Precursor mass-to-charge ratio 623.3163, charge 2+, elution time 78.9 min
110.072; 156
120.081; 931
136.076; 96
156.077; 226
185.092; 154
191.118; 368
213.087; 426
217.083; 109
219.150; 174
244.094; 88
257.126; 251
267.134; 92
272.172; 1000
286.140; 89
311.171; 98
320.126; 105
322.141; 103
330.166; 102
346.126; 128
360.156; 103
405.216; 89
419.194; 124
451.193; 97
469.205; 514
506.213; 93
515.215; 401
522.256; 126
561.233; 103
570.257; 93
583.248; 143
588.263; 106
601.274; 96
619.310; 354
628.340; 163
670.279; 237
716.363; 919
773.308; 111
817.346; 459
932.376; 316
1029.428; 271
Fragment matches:
272.172	y2
628.340	y6
244.094	internal AGD
120.081	Imm-F
Shortlist:
  GEFGNLIAGDPR | 35%

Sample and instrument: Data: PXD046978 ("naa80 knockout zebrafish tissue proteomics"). The origin of the sample is Danio rerio. Recorded for this sample: material: gut; genotype: wild type. The sample was digested using trypsin. The mass spectrometer used was Orbitrap Exploris 480, with HCD as the fragmentation method.